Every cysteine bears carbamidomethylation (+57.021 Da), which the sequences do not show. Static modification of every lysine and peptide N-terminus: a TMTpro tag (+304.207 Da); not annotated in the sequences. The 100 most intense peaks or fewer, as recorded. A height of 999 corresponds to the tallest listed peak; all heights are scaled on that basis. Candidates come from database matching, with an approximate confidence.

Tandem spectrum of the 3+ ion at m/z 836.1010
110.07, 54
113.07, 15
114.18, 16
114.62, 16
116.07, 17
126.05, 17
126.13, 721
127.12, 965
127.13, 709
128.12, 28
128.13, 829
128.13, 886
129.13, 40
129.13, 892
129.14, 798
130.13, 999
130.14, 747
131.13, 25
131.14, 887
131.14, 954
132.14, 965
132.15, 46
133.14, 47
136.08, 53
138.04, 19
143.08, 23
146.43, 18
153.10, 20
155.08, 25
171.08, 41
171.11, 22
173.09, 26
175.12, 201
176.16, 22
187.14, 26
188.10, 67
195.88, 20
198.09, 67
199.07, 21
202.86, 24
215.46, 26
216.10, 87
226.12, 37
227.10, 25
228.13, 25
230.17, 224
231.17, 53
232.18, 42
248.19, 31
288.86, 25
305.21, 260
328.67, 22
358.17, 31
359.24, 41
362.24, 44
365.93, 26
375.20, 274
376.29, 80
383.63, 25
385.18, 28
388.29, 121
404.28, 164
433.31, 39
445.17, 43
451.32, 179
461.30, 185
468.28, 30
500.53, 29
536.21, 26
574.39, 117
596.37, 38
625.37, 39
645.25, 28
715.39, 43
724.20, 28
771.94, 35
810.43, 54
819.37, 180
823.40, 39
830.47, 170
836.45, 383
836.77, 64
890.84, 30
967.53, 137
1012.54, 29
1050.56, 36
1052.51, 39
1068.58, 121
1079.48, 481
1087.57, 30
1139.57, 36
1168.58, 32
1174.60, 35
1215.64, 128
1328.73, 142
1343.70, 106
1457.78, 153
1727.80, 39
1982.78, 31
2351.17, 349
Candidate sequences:
  VGYGEQGKPYPMTDAER | 0.90
Elemental formula: C98[13C]14H174N24[15N]4O34S
Monoisotopic mass: 2505.2819 Da
Bonds covered: 7 of 16
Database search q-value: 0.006
Protein: Polypeptide N-acetylgalactosaminyltransferase 10 (Galnt10, Q6P9S7)
Measured neutral mass: 2505.281 Da
Order taken from the database: Y3-E5, Q6-K8, P9-Y10, P11-D14, A15-E16
What each peak is: 126.13 -> reporter, 127.12 -> reporter, 127.13 -> reporter, 128.12 -> reporter, 128.13 -> reporter, 128.13 -> reporter, 129.13 -> reporter, 129.13 -> reporter, 129.14 -> reporter, 130.13 -> reporter, 130.14 -> reporter, 131.13 -> reporter, 131.14 -> reporter, 131.14 -> reporter, 132.14 -> reporter, 132.15 -> reporter, 133.14 -> reporter, 136.08 -> immonium Y, 175.12 -> y1, 188.10 -> y3++, 305.21 -> cleaved tag, 358.17 -> y3-NH3, 375.20 -> y3, 376.29 -> a1, 404.28 -> b1, 433.31 -> a2, 445.17 -> internal-PMTD, 461.30 -> b2, 596.37 -> a3, 645.25 -> internal-PMTDAE, 810.43 -> b5, 819.37 -> y7, 1079.48 -> y9

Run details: The biological material was derived from Mus musculus. Recorded for this sample: material: chondrocytes; extract: total protein (unenriched); fraction: 03. The digest was prepared with trypsin. Mass spectrometer used: Orbitrap Fusion Lumos.